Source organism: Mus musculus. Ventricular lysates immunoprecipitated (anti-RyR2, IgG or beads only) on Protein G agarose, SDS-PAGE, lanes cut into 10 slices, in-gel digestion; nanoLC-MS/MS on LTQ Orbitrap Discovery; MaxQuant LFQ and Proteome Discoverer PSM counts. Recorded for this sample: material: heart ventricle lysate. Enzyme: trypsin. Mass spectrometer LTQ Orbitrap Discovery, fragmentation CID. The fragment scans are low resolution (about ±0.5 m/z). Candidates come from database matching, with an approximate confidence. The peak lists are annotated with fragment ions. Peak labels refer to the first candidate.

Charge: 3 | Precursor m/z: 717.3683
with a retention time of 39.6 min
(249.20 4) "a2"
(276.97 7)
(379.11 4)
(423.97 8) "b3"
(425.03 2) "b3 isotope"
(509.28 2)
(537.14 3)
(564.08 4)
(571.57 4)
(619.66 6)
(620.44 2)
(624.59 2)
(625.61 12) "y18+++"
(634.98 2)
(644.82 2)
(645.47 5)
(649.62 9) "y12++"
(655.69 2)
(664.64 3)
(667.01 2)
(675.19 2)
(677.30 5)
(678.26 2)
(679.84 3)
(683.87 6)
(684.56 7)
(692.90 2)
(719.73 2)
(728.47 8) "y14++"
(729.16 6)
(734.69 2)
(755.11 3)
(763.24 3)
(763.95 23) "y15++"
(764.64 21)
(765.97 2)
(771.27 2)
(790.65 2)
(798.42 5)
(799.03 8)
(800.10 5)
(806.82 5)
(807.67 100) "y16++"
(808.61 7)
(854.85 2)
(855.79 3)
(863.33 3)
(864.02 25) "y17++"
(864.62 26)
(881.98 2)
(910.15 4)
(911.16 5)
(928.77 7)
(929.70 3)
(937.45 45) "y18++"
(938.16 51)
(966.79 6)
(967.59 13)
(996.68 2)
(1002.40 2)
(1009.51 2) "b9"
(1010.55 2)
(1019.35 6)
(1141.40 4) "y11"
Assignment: LYFLSAASRPLC(+57.02)TGGHASNK
ID confidence: very strong, 99%
Modifications: carbamidomethylation on C12
Molecular formula: C94H148N28O28S
Calculated monoisotopic mass: 2149.0739 Da
Precursor mass error: +4.3 ppm
Intensity explained: 46%
Cleavages seen: 7 of 19
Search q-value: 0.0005
Protein match: Ryanodine receptor 2 (Ryr2, E9Q401)
Position in protein: 2979-2998
Order taken from the database: L1-Y2, A7-S8, P10-K20